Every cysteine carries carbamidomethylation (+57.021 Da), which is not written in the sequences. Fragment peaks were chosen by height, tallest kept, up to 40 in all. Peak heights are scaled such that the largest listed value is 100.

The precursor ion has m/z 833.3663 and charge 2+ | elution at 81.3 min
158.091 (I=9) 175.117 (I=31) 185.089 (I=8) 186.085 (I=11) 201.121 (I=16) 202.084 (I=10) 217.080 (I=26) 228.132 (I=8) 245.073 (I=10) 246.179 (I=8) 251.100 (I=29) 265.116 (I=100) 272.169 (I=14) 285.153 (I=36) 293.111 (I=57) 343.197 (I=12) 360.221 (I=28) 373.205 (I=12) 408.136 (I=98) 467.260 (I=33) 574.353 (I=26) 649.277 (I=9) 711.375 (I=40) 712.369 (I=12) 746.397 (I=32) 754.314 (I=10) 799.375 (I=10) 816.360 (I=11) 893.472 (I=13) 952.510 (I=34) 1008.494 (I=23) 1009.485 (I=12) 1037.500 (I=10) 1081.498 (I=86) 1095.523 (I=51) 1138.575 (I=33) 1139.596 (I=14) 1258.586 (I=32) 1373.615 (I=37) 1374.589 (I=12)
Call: YEDYSDFGDTLNVK (very high)
Molecular formula: C74H104N16O28 | Bonds covered: 9 of 13 | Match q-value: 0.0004 | Observed mass: 1664.718 Da | Stretches of unproven order: Y1-E2, G8-D9, T10-L11, V13-K14
Explained peaks:
246.18  y2
360.22  y3
574.35  y5
746.40  y7
893.47  y8
1008.49  y9
1095.52  y10
1258.59  y11
1373.62  y12
293.11  b2
408.14  b3
343.20  y3-17
265.12  a2
217.08  internal DT
228.13  internal LN
245.07  internal ED
251.10  internal YS

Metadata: Digestion enzyme: trypsin. Acquired on Q Exactive.